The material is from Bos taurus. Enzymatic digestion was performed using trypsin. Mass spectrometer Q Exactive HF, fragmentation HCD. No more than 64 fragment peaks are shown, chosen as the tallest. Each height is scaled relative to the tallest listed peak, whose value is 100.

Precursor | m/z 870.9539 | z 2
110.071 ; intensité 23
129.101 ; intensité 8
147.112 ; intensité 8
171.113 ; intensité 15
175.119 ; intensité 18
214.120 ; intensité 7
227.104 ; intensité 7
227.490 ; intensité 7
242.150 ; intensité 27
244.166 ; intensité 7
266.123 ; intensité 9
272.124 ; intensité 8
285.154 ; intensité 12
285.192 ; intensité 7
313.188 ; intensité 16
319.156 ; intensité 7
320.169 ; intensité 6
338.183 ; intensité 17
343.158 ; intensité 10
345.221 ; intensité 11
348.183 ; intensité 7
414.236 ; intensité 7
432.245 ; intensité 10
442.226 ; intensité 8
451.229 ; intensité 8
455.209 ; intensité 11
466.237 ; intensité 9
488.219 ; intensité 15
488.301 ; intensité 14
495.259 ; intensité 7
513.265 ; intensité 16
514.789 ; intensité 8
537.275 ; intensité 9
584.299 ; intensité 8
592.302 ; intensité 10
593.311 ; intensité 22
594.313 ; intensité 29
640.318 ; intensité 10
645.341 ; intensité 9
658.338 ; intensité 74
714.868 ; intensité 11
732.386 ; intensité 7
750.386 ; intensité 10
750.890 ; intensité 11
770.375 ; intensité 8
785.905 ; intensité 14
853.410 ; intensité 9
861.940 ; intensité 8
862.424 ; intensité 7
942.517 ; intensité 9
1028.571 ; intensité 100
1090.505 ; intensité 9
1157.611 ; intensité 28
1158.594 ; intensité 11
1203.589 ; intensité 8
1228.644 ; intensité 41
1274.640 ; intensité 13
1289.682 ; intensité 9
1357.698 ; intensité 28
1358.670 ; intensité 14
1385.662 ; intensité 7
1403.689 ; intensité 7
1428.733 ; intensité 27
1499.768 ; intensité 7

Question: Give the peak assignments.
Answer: 175.119 y1, 732.386 y6, 1028.571 y9, 514.789 y9++, 1157.611 y10, 1228.644 y11, 1357.698 y12, 1428.733 y13, 714.868 y13++, 1499.768 y14, 750.386 y14++, 785.905 y15++, 171.113 b2, 242.150 b3, 313.188 b4, 513.265 b6, 584.299 b7, 495.259 b6-H2O, 285.192 a4, 214.120 int AAA, 227.104 int EP, 272.124 int AAE, 285.154 int AAAA, 343.158 int AAAE, 750.890 y14++ iso1

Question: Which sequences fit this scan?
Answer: VAAAAEAEPAKEDLLSR - 99%